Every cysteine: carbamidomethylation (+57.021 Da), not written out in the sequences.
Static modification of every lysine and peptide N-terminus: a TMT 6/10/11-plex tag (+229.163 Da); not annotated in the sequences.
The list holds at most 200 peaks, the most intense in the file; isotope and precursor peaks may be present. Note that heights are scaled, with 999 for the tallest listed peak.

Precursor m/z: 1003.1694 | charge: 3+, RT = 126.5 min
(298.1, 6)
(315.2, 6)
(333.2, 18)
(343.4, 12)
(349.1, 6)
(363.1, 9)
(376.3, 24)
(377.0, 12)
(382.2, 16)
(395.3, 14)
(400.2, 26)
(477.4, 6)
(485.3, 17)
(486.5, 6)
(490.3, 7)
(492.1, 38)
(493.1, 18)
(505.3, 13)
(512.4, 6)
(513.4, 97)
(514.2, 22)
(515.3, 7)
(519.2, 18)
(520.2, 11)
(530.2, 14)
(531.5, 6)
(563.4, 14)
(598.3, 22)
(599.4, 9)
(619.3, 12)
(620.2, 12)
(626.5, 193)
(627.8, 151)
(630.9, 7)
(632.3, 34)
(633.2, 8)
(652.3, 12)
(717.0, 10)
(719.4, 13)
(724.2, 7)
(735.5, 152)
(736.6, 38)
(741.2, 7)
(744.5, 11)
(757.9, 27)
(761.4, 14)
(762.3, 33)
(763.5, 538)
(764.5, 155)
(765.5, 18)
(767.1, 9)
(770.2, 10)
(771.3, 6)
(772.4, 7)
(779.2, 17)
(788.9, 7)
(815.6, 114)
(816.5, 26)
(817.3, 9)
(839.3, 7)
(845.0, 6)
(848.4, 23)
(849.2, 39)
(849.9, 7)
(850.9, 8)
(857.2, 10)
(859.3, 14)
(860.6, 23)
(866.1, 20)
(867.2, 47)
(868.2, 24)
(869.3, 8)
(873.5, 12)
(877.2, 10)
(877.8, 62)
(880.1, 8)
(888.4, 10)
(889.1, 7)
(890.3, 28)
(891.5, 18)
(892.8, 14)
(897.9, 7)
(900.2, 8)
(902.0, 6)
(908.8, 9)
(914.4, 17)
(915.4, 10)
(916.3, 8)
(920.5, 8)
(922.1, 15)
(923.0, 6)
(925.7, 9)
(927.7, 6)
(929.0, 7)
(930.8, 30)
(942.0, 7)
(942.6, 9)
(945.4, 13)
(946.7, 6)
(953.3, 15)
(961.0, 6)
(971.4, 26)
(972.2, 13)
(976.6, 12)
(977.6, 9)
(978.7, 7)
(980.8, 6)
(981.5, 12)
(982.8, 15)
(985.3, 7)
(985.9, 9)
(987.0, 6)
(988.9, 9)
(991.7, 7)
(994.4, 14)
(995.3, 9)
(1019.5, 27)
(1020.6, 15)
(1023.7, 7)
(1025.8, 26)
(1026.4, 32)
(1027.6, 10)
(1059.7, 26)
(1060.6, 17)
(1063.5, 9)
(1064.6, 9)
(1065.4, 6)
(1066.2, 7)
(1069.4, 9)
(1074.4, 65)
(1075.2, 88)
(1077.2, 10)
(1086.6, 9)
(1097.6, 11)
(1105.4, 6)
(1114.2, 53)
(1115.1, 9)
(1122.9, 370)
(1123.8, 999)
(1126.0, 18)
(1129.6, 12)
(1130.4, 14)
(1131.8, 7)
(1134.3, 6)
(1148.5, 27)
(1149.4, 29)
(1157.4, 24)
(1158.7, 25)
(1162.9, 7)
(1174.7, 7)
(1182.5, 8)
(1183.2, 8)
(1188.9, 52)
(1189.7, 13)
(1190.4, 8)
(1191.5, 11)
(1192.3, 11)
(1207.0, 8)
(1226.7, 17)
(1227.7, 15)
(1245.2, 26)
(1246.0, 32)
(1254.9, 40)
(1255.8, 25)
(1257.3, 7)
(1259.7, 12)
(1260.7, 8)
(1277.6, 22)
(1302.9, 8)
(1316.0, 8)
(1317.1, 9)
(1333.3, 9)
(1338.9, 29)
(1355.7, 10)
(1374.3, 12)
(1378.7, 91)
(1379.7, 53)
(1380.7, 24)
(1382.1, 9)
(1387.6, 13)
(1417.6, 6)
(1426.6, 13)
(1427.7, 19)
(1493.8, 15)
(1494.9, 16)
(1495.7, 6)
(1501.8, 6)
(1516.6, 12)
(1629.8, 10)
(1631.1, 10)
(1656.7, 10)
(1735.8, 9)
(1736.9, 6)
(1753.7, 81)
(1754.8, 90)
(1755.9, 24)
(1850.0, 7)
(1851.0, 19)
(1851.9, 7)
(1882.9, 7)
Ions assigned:
* 632.3 = y5+
* 1019.5 = y8+
* 1148.5 = y9+
* 1277.6 = y10+
* 1378.7 = y11+
* 1753.7 = y14+
* 877.8 = y14++
* 1074.4 = y18++
* 1122.9 = y19++
* 400.2 = b2+
* 513.4 = b3+
* 626.5 = b4+
* 763.5 = b5+
* 860.6 = b6+
* 627.8 = b10++
* 757.9 = b12++
* 815.6 = b13++
* 866.1 = b14++
* 930.8 = b15++
* 1059.7 = b17++
* 1245.2 = b20++
* 735.5 = a5+
* 514.2 = b3+ isotope
* 633.2 = y5+ isotope
* 764.5 = b5+ isotope
* 1020.6 = y8+ isotope
* 1379.7 = y11+ isotope
* 1754.8 = y14+ isotope
Top candidate: LGLLHPPPAEPYDTEEEEELWASR (confidence 99%)
Calculated monoisotopic mass: 3006.4814 Da
Share of listed intensity explained: 43%
Bond coverage: 14 of 23
Protein's organism: Paratrimastix pyriformis
Precursor neutral mass: 3006.486 Da
Order not fixed by the main ion series: L1-G2, P7-E10, P11-Y12, W21-R24

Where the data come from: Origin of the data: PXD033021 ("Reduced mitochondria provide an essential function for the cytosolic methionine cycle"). This sample is of Paratrimastix pyriformis origin. Conditions of this sample: material: cells; tmt channels: differential centrifugation subcellular fractions (LOPIT). Digestion protease: trypsin. Spectra were recorded on Orbitrap Fusion using CID fragmentation. Fragment masses are of low resolution, good to about 0.5 m/z.